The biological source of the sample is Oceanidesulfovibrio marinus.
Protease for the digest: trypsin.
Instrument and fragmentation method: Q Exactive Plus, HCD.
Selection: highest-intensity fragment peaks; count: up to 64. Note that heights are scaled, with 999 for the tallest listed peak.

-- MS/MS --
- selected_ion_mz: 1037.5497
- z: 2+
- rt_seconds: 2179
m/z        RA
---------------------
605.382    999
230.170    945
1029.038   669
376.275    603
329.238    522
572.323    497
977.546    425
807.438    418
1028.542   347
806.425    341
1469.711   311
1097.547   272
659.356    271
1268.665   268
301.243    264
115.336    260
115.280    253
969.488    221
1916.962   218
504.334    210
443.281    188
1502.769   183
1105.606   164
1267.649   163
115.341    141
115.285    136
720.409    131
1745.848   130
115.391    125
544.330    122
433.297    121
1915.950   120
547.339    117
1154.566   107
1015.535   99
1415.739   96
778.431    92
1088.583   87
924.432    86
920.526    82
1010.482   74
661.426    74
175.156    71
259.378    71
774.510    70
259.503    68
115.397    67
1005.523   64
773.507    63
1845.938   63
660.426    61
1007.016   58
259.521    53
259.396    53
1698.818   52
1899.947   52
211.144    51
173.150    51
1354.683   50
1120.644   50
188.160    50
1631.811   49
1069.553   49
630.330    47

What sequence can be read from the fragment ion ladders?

The precursor has m/z 1037.5497 and charge 2+, which gives a neutral mass of 2073.085 Da.

From the C-terminus, the y series, with water plus one proton (19.018) as its origin:
y1 376.275: +357.257 = K(+229.16)
y2 504.334: +128.059 = Q
y3 605.382: +101.048 = T
y4 720.409: +115.027 = D
y5 807.438: +87.029 = S
y6 920.526: +113.088 = L/I
y7 977.546: +57.020 = G
y8 1105.606: +128.060 = Q
y9 1268.665: +163.059 = Y
y10 1415.739: +147.074 = F
y11 1502.769: +87.030 = S
y12 1631.811: +129.042 = E
y13 1745.848: +114.037 = N
From the last y ion up to MH+: 328.24 = V with the terminal +229.16

b ions: N-terminus first, starting mass one proton (1.007):
b1 329.238: +328.231 = V with the terminal +229.16
b2 443.281: +114.043 = N
b3 572.323: +129.042 = E
b4 659.356: +87.033 = S
b5 806.425: +147.069 = F
b6 969.488: +163.063 = Y
b7 1097.547: +128.059 = Q
b8 1154.566: +57.019 = G
b9 1267.649: +113.083 = L/I
b10 1354.683: +87.034 = S
b11 1469.711: +115.028 = D
b13 1698.818: +229.107 = perhaps Q + T (order unknown)
Gap from the last b ion to MH+ - H2O: 357.26 = K(+229.16)

The matched sequence, [+229.1629]-VNESFYQGLSDTQK[+229.1629], has a theoretical mass of 2073.078 Da. The steps do not tell L from I, so the letters chosen there are not shown by the ladders.

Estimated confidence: 99%
Fragment matches:
* 376.275 = y1
* 504.334 = y2
* 605.382 = y3
* 720.409 = y4
* 807.438 = y5
* 920.526 = y6
* 977.546 = y7
* 1105.606 = y8
* 1268.665 = y9
* 1415.739 = y10
* 1502.769 = y11
* 1631.811 = y12
* 1745.848 = y13
* 329.238 = b1
* 443.281 = b2
* 572.323 = b3
* 659.356 = b4
* 806.425 = b5
* 969.488 = b6
* 1097.547 = b7
* 1154.566 = b8
* 1267.649 = b9
* 1354.683 = b10
* 1469.711 = b11
* 1698.818 = b13
* 1088.583 = y8-NH3
* 301.243 = a1
* 544.330 = a3
* 778.431 = a5
* 1069.553 = a7
* 1028.542 = precursor-H2O(2+)
* 1029.038 = precursor-NH3(2+)
* 230.170 = intact tag